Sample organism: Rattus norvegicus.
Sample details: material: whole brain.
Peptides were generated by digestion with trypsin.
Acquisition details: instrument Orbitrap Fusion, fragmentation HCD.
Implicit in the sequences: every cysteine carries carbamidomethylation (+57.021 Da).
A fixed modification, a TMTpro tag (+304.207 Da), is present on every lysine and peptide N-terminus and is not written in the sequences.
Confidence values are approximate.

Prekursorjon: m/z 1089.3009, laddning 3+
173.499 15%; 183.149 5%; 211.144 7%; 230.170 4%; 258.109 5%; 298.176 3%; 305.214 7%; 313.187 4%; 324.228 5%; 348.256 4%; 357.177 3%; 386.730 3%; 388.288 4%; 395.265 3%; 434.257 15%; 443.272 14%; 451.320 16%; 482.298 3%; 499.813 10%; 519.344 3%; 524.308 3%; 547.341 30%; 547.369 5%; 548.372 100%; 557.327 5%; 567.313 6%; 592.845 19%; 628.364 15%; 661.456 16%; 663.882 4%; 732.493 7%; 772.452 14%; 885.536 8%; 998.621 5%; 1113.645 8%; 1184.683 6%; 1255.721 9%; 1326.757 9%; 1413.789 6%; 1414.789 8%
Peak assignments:
451.320	y1 +K
548.372	y2 +P
661.456	y3 +L
732.493	y4 +A
434.257	b1 +E
547.341	b2 +I
772.452	b4 +PQ
885.536	b5 +L
998.621	b6 +L
1113.645	b7 +D
1184.683	b8 +A
1255.721	b9 +A
1326.757	b10 +A
1413.789	b11 +S
519.344	a2
183.149	internal-IP-CO
211.144	internal-IP
258.109	internal-EQ
298.176	internal-SPL
313.187	internal-LQA
324.228	internal-PLI
357.177	internal-QEV
395.265	internal-PLIA
524.308	internal-PLIAE
567.313	internal-PQLLD
305.214	whole tag
1414.789	b11 iso1
Interpretation: EIPQLLDAAASPLIAEQEVLQALPK (almost certain, 99%)
Mods: only the fixed ones | Chemical formula: C136[13C]14H251N31[15N]4O44 | Explained intensity: 75% | Bonds covered: 14 of 24 | Measured neutral mass: 3264.881 Da